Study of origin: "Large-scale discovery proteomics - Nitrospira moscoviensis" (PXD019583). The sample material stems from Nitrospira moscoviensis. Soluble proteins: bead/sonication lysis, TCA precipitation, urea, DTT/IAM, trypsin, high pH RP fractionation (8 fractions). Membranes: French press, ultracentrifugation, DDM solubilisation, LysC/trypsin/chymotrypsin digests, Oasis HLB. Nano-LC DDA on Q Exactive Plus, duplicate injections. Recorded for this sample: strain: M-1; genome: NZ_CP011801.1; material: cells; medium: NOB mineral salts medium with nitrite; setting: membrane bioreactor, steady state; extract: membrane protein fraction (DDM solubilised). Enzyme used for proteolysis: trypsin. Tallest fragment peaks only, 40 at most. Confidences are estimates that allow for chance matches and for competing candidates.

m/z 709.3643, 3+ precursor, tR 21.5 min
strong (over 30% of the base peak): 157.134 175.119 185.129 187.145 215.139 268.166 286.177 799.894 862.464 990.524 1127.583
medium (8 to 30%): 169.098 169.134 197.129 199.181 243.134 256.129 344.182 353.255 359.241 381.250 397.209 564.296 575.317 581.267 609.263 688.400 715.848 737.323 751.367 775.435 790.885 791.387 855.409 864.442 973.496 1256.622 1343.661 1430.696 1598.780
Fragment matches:
- 187.145: internal LT-CO
- 157.134: a2
- 799.894: y15++
- 862.464: y8
- 185.129: b2
- 268.166: b3-H2O
- 990.524: y9
- 215.139: internal LT
- 286.177: b3
- 1127.583: y10
- 175.119: y1
- 855.409: y16-H2O++
- 359.241: y3
- 775.435: y7
- 575.317: y5
- 715.848: y13++
- 197.129: internal LT-H2O
- 609.263: internal PASSEH
- 564.296: y10++
- 381.250: b4-H2O
- 169.098: internal PA
- 791.387: y15-NH3++
- 688.400: y6
- 256.129: internal PAS
- 751.367: y14++
- 1256.622: y11
- 973.496: y9-NH3
- 1598.780: y15
- 344.182: internal TIE
- 1343.661: y12
- 243.134: internal IE
- 1430.696: y13
- 790.885: y15-H2O++
Assignment: ALTIEPASSEHQSSLSEAIR
Probability correct: 0.99
Modifications: none; Mass error: +2.8 ppm; Taxon: Nitrospira moscoviensis; Neutral mass: 2125.071 Da; Order not fixed by the main ion series: A1-L2, I4-E5, S16-E17, A18-I19